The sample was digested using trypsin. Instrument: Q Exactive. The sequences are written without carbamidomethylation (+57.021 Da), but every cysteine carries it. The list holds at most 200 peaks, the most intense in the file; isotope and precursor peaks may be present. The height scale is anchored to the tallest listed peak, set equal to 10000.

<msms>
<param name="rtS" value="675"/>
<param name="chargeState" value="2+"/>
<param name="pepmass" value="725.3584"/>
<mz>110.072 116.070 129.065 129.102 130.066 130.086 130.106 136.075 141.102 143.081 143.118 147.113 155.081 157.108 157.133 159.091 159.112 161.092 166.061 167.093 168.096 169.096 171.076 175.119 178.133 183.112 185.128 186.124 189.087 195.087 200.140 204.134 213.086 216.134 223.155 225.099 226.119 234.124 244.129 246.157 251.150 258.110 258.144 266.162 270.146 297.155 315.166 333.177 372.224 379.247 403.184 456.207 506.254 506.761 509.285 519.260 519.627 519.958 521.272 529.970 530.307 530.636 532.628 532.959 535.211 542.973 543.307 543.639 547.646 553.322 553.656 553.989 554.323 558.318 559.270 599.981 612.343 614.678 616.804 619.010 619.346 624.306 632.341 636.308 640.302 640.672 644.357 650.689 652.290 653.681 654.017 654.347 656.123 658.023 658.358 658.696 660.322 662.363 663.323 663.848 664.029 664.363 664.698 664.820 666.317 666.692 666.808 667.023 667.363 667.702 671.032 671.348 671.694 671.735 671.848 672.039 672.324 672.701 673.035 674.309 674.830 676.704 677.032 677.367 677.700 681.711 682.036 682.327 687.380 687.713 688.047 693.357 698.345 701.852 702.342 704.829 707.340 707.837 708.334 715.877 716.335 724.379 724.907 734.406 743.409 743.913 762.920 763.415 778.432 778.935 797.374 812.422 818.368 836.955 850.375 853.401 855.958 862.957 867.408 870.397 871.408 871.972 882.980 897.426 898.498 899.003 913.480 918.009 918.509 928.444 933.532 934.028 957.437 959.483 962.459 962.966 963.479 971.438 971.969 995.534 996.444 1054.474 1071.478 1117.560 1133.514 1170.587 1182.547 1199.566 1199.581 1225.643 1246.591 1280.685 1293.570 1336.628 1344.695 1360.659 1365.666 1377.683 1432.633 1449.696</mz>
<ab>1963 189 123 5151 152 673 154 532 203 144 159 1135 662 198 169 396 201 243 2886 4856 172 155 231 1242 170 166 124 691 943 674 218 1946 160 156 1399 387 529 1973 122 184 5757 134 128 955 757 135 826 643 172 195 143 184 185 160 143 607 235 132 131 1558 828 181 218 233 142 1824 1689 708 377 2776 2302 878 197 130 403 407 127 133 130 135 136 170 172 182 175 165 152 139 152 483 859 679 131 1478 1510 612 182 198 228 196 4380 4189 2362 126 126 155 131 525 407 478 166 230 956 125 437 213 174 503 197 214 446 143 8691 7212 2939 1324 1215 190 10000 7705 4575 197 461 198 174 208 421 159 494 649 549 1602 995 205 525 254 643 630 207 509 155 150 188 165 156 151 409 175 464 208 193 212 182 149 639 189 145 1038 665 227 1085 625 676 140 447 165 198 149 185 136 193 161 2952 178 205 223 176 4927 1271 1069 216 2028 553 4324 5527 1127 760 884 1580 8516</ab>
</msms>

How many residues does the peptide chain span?
Number of residues: 12.

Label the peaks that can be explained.
b2 = 251.150; y1-H2O = 129.102; y10 = 1199.566; y11 = 1336.628; y9 = 1071.478; immonium H = 110.072; y2 = 204.134; a2 = 223.155; y1 = 147.113; y3-H2O = 315.166; y2-H2O = 186.124; y8 = 957.437; y1-NH3 = 130.086; y3 = 333.177; y4 = 519.260; immonium Y = 136.075; b6 = 667.363; b9²⁺ = 559.270; immonium W = 159.091; b10 = 1246.591; y7 = 870.397; b3 = 379.247; y7 isotope = 871.408; y5 = 682.327; b9 = 1117.560; y10-NH3 = 1182.547; y1-H2O isotope = 130.106

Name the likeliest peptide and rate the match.
IHKNSSTYWEGK
Probability correct: 0.99

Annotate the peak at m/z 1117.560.
It is b9 at m/z 1117.560: the first 9 residues (IHKNSSTYW), charge 1+.

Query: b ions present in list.
b2, b3, b6, b9 and b10.

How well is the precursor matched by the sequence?
The calculated m/z is 725.3597, so the error is -1.8 ppm.

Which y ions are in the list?
y1, y2, y3, y4, y5, y7, y8, y9, y10 and y11.